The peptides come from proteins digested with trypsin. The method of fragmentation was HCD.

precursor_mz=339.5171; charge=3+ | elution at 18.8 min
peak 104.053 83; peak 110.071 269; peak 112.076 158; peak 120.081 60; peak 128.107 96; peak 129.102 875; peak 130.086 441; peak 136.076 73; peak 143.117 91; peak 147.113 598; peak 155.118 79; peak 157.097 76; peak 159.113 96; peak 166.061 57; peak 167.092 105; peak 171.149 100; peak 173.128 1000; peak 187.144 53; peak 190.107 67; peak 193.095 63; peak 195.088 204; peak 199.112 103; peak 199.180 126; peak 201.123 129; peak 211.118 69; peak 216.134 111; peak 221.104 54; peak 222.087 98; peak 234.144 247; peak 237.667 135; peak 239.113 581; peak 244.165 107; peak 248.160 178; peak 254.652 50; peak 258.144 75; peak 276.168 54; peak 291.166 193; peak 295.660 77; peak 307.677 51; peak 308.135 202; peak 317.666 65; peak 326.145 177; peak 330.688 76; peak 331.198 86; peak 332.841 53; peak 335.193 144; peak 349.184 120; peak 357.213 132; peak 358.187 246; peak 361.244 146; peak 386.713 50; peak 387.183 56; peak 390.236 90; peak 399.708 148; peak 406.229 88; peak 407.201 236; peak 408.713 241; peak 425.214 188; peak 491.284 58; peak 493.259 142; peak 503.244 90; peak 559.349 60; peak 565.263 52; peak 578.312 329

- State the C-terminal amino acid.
  Lysine, K.

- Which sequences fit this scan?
  1) SITHSTVGSK: 0.99

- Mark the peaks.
  110.071 = immonium H, 129.102 = y1-H2O, 130.086 = y1-NH3, 147.113 = y1, 157.097 = internal VG, 173.128 = a2, 201.123 = b2, 211.118 = internal TH-CO, 216.134 = y2-H2O, 221.104 = internal TH-H2O, 234.144 = y2, 239.113 = internal TH, 258.144 = internal TVG, 291.166 = y3, 308.135 = internal THS-H2O, 326.145 = internal THS, 349.184 = y7-H2O 2+, 358.187 = y7 2+, 390.236 = y4, 399.708 = y8-H2O 2+, 408.713 = y8 2+, 425.214 = internal HSTV, 491.284 = y5, 578.312 = y6

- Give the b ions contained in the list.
  b2.

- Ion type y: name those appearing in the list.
  y1, y2, y3, y4, y5, y6, y7 and y8.